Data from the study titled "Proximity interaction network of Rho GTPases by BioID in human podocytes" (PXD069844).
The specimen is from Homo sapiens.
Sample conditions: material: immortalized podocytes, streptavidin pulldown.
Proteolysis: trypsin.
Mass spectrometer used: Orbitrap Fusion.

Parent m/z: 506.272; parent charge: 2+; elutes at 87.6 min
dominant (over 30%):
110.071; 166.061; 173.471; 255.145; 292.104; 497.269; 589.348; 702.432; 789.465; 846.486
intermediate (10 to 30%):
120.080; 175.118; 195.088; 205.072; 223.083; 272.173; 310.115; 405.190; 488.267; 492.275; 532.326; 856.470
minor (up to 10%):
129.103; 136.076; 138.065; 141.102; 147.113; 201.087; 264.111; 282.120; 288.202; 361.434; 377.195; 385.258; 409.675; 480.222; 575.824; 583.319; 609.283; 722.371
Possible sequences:
1) (fo)-HGSLGFLPR [good, 90%]
Mods: formylation on the N-terminus
Formula: C46H70N14O12
Monoisotopic mass: 1010.5298 Da
Matched intensity: 79%
Bond coverage: 8 of 8
From protein: Large ribosomal subunit protein uL3 (RPL3, P39023)
Residues: 11-19
Species: Homo sapiens
Assigned peaks: 175.118 (y1+), 272.173 (y2+), 385.258 (y3+), 532.326 (y4+), 589.348 (y5+), 702.432 (y6+), 789.465 (y7+), 846.486 (y8+), 166.061 (b1+), 223.083 (b2+), 310.115 (b3+), 480.222 (b5+), 255.145 (y2-NH3+), 205.072 (b2-H2O+), 292.104 (b3-H2O+), 405.190 (b4-H2O+), 609.283 (b6-H2O+), 722.371 (b7-H2O+), 138.065 (a1+), 195.088 (a2+), 282.120 (a3+), 497.269 (precursor-H2O++), 110.071 (imm. H), 120.080 (imm. F)